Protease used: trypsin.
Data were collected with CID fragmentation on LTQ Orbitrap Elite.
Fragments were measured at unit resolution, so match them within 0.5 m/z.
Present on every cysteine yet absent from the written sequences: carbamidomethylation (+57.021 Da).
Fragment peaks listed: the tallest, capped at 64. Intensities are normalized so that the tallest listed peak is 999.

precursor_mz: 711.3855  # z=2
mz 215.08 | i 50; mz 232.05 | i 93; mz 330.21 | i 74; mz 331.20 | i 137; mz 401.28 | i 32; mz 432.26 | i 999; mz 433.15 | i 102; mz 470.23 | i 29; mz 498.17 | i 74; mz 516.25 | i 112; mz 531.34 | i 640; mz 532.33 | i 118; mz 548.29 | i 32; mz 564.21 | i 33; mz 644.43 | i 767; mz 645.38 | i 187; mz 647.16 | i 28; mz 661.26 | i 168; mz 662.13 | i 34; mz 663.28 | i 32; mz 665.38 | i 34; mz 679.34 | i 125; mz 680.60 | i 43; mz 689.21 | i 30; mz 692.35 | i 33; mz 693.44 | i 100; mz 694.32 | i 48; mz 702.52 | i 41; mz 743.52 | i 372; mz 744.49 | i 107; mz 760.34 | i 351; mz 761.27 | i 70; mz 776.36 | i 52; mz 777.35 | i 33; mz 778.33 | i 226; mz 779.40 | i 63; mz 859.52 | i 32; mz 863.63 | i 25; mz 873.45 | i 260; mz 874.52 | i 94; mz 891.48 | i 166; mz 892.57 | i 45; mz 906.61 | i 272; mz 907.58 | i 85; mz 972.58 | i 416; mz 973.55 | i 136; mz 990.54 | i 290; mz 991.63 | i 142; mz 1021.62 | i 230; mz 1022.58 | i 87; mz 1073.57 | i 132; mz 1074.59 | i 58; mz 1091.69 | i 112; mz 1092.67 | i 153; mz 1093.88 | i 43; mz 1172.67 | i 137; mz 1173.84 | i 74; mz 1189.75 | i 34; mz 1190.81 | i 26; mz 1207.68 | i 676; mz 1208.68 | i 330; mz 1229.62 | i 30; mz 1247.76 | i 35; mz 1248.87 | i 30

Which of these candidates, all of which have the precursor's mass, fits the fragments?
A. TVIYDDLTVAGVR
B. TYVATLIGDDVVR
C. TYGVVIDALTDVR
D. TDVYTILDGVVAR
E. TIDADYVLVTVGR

E
b and y ions that find a matching peak: 4 for A, 3 for B, 2 for C, 3 for D and 22 for E.

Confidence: 0.99
Peak assignments: 232.05 y2 +GR | 331.20 y3 +V | 432.26 y4 +T | 531.34 y5 +V | 644.43 y6 +L | 743.52 y7 +V | 906.61 y8 +Y | 1021.62 y9 +D | 1092.67 y10 +A | 1207.68 y11 +D | 330.21 b3 +TID | 401.28 b4 +A | 516.25 b5 +D | 679.34 b6 +Y | 778.33 b7 +V | 891.48 b8 +L | 990.54 b9 +V | 1091.69 b10 +T | 1247.76 b12 +VG | 1189.75 y11-H2O | 498.17 b5-H2O | 760.34 b7-H2O | 873.45 b8-H2O | 972.58 b9-H2O | 1073.57 b10-H2O | 1172.67 b11-H2O | 1229.62 b12-H2O | 661.26 b6-H2O or y12 2+ | 702.52 prec-H2O 2+ | 433.15 y4 isotope | 532.33 y5 isotope | 645.38 y6 isotope | 744.49 y7 isotope | 761.27 b7-H2O isotope | 779.40 b7 isotope | 874.52 b8-H2O isotope | 892.57 b8 isotope | 907.58 y8 isotope | 973.55 b9-H2O isotope | 991.63 b9 isotope | 1022.58 y9 isotope | 1173.84 b11-H2O isotope | 1208.68 y11 isotope | 1248.87 b12 isotope